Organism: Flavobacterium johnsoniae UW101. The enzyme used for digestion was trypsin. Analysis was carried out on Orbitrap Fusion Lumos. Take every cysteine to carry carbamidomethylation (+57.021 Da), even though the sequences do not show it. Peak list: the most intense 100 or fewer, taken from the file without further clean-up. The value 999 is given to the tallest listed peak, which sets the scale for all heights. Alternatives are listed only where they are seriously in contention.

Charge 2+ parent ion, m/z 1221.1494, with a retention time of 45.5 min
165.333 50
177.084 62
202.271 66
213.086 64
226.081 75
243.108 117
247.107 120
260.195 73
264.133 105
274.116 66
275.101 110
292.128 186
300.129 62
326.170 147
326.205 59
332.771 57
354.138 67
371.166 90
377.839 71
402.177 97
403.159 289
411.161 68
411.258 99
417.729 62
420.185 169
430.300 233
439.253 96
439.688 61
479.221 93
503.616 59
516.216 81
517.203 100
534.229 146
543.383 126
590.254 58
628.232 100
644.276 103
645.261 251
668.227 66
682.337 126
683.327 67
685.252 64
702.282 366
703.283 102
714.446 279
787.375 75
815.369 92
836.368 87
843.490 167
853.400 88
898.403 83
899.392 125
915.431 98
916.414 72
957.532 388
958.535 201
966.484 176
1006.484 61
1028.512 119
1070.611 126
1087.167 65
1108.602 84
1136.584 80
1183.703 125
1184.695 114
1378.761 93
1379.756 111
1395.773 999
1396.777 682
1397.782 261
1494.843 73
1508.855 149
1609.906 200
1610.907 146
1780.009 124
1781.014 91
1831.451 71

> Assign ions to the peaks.
y2	260.195
y4	430.300
y5	543.383
y7	714.446
y8	843.490
y9	957.532
y10	1070.611
y11	1183.703
y13	1395.773
y14	1508.855
y15	1609.906
y17	1780.009
b2	292.128
b3	420.185
b4	534.229
y13-NH3	1378.761
b2-H2O	274.116
b2-NH3	275.101
b3-H2O	402.177
b3-NH3	403.159
b4-H2O	516.216
b4-NH3	517.203
b5-H2O	644.276
b5-NH3	645.261
b6-NH3	702.282
b7-NH3	815.369
b8-H2O	915.431
b8-NH3	916.414
b9-H2O	1028.512
a2	264.133
internal PD	213.086
internal QN	243.108
internal NQG	300.129
internal LPD	326.170
internal QNQ	371.166
internal LPDL	439.253
internal PDLINE	682.337
b6-NH3 isotope	703.283
y9 isotope	958.535
y13-NH3 isotope	1379.756
y13 isotope	1396.777
y13 2nd isotope	1397.782
y15 isotope	1610.907
y17 isotope	1781.014

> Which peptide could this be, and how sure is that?
QYQNQGLTLPDLINEGNLGLIK (confidence 0.99)

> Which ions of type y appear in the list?
y2, y4, y5, y7, y8, y9, y10, y11, y13, y14, y15 and y17.

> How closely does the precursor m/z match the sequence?
theoretical_mz=1221.1554; error=-4.9 ppm.

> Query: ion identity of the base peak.
The ion y13 gives the peak at m/z 1395.773; it corresponds to the last 13 residues (PDLINEGNLGLIK), charge 1+.

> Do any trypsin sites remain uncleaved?
Zero missed sites.